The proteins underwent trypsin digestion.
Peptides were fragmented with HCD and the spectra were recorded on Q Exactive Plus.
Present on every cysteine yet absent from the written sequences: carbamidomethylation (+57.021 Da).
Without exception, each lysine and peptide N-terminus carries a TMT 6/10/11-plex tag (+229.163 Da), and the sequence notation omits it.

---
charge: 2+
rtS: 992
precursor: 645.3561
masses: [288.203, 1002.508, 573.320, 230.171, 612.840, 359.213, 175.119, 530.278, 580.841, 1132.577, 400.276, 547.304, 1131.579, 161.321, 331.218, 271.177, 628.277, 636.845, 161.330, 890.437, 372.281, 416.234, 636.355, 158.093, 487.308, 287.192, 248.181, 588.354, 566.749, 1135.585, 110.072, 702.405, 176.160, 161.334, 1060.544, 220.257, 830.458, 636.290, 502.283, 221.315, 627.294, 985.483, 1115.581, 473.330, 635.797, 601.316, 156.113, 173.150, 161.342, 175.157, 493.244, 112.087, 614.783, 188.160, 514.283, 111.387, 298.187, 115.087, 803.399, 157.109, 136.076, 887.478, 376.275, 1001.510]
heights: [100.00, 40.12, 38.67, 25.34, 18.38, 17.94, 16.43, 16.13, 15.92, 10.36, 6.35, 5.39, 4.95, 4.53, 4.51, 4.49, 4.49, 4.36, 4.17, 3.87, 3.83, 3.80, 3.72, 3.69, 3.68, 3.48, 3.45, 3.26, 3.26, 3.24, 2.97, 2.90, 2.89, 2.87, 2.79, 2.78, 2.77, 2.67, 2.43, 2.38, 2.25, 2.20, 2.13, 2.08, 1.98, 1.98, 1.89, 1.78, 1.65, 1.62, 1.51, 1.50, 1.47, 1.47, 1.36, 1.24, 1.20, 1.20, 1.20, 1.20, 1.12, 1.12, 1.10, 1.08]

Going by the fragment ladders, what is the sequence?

From precursor m/z 645.3561 and charge 2+, the neutral mass comes to 1288.698 Da.

y-ion ladder, read starting at the C-terminus, from H2O plus a proton (19.018):
y1 175.119: +156.101 = R
y2 288.203: +113.084 = L/I
y ion 803.399: +515.196 = a gap of unknown composition
y ion 890.437: +87.038 = S
From the last y ion to the intact peptide (MH+): 399.27 = a gap that may be A + V, or G + L/I, after taking off the terminal +229.16 (this step gives no order)

b series (read from the N-terminus; start 1.007, a proton):
b1 287.192: +286.185 = G with the terminal +229.16
b2 400.276: +113.084 = L/I
b3 487.308: +87.032 = S
b4 588.354: +101.046 = T
b5 702.405: +114.051 = N
b6 830.458: +128.053 = Q
b7 887.478: +57.020 = G
b8 1002.508: +115.030 = D
b9 1115.581: +113.073 = L/I
Delta mass, final b ion to full peptide (MH+ minus water): 156.11 = R

Matched peptide: GISTNQGDLR. Calculated mass: 1288.694 Da. Caveat: nothing in these steps tells L from I.

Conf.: high
Fragment ions: y1 at 175.119; y2 at 288.203; y7 at 803.399; y8 at 890.437; b1 at 287.192; b2 at 400.276; b3 at 487.308; b4 at 588.354; b5 at 702.405; b6 at 830.458; b7 at 887.478; b8 at 1002.508; b9 at 1115.581; y1-H2O at 157.109; y1-NH3 at 158.093; y2-NH3 at 271.177; b8-NH3 at 985.483; a2 at 372.281; parent-H2O^2 at 636.355; parent-NH3^2 at 636.845; Imm-R-NH3 at 112.087; whole tag at 230.171